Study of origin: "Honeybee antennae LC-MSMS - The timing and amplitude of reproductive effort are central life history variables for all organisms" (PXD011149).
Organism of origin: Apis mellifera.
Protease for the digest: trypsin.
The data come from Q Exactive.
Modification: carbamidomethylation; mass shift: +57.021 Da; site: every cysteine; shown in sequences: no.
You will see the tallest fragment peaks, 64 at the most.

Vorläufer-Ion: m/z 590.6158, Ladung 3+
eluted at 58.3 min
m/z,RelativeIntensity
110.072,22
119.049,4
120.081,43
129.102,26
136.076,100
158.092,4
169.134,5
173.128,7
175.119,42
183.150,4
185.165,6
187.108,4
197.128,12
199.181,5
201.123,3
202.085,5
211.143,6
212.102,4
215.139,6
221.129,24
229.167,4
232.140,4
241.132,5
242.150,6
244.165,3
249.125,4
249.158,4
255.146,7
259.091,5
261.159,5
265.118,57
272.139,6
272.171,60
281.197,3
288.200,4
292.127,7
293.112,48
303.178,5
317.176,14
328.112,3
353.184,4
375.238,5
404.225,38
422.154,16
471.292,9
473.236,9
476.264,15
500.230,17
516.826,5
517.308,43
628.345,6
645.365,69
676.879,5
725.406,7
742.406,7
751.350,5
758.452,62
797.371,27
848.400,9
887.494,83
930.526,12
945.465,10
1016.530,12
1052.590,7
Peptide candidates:
1. RDPMPPMPPLGMGSMR - probable, 90%
Modified residues: none; Elemental formula: C74H124N22O20S4; Calculated monoisotopic mass: 1768.8245 Da; Mass error: +0.6 ppm; Intensity explained: 10%; Bonds covered: 6 of 15; Protein: RNA-binding protein lark isoform X1 (LOC551446, A0A7M7SRP1); Taxon: Apis mellifera; Stretches of unproven order: R1-D2, P3-M4, P5-M7, L10-M15
Annotation: 175.119 = y1; 751.350 = y7; 848.400 = y8; 945.465 = y9; 473.236 = y9^2; 272.139 = b2; 500.230 = b4; 158.092 = y1-NH3